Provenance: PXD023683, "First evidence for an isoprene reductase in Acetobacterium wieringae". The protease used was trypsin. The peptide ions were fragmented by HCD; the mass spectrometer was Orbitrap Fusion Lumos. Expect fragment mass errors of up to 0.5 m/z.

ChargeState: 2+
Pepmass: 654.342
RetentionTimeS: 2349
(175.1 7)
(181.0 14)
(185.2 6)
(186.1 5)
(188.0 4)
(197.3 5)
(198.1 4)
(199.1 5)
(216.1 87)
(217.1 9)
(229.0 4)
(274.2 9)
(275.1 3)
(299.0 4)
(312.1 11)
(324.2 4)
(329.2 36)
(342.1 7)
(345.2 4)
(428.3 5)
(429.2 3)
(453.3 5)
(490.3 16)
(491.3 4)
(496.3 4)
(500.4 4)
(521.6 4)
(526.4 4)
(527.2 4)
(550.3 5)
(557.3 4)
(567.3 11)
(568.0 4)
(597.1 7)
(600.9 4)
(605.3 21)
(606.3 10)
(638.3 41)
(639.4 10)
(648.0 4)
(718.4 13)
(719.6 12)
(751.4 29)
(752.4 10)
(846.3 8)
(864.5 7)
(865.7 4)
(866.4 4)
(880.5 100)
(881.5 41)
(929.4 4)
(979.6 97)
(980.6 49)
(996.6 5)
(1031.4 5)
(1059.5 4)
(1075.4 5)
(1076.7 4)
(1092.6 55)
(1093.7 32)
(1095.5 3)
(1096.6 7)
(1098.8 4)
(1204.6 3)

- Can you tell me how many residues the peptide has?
  The peptide is 11 residues long.

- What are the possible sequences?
  SQIVEIANMFR
Chance of being right: 0.99
Close rivals: n/a

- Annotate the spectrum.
  880.5 (y7) | 979.6 (y8) | 216.1 (b2) | 1092.6 (y9) | 980.6 (y8 13C) | 881.5 (y7 13C) | 638.3 (y5) | 329.2 (b3) | 1093.7 (y9 13C) | 751.4 (y6) | 490.3 (y8^2) | 312.1 (b3-NH3) | 567.3 (y4) | 639.4 (y5 13C) | 752.4 (y6 13C) | 175.1 (y1) | 428.3 (b4) | 550.3 (y4-NH3) | 453.3 (y3) | 199.1 (b2-NH3) | 557.3 (b5) | 188.0 (a2)

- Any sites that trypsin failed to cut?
  None were missed.

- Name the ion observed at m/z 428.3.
  Ion: b4. m/z: 428.3. Corresponds to the first 4 residues (SQIV), charge 1+.